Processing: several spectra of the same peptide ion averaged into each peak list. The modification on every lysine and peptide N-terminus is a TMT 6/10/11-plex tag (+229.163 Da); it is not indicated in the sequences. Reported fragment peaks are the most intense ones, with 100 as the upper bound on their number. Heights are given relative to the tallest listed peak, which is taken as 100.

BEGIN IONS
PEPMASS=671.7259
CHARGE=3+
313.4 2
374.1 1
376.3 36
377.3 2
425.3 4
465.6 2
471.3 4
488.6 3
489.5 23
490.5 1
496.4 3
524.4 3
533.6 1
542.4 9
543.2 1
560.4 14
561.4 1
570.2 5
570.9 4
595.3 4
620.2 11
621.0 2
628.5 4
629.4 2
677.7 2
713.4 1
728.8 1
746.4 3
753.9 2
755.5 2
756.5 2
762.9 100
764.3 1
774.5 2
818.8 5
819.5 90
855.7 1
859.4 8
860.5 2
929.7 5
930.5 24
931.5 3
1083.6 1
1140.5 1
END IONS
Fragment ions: y1+ +K = 376.3 | y2+ +L = 489.5 | y5+ +DVA = 774.5 | b5+ = 746.4 | b6+ +L = 859.4 | b7+ +A = 930.5 | b9++ +PL = 570.9 | b10++ +V = 620.2 | b13++ +DVA = 762.9 | b14++ +L = 819.5 | y2-H2O+ = 471.3 | y3+ or b3+ = 560.4 | y1+ isotope = 377.3 | y2+ isotope = 490.5 | b6+ isotope = 860.5 | b7+ isotope = 931.5
Match: DSQDALAPLVDVALK - 0.99
Modifications: only the fixed ones
Elemental formula: C84[13C]8H155N19[15N]2O28
Calculated mass: 2012.1560 Da
From protein: Phosphoglucomutase, cytoplasmic 1 (P93804)
Residues: 552-566
Organism: Zea mays

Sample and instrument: The specimen is from Zea mays. Tandem mass spectra were obtained by CID. Low-resolution MS/MS; allow 0.5 m/z on fragment masses.